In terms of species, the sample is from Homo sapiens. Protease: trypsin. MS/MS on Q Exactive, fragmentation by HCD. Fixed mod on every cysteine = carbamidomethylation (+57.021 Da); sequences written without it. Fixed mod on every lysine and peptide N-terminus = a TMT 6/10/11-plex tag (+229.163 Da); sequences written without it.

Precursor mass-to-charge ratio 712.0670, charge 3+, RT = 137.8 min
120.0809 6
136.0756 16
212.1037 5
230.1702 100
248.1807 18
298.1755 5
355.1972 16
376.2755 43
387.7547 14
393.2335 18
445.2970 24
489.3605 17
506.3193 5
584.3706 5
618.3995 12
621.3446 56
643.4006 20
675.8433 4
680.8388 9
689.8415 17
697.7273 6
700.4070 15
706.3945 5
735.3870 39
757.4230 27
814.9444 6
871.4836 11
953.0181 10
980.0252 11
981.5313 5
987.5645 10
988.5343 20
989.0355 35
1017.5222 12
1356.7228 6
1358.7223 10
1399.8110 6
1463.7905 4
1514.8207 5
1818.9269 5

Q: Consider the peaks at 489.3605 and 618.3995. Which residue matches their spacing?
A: It works out to 129.0390, which fits glutamate (E) (residue mass 129.0426).

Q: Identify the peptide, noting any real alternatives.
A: YLDNPNALTERELK
ID confidence: 99%

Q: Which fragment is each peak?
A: 376.2755 y1 +K, 489.3605 y2 +L, 618.3995 y3 +E, 387.7547 y4²⁺ +R, 1399.8110 y10, 700.4070 y10²⁺, 757.4230 y11²⁺ +N, 814.9444 y12²⁺ +D, 871.4836 y13²⁺ +L, 393.2335 b1 +Y, 506.3193 b2 +L, 621.3446 b3 +D, 735.3870 b4 +N, 1017.5222 b7 +PNA, 987.5645 y6-NH3, 706.3945 precursor-NH3³⁺, 212.1037 int(NP), 136.0756 imm Y, 230.1702 intact tag

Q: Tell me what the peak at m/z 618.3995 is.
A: m/z 618.3995 is identified as y3, representing the last 3 residues (ELK), charge 1+.

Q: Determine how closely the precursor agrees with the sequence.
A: Compared with the calculated m/z (712.0685), the error amounts to -2.1 ppm.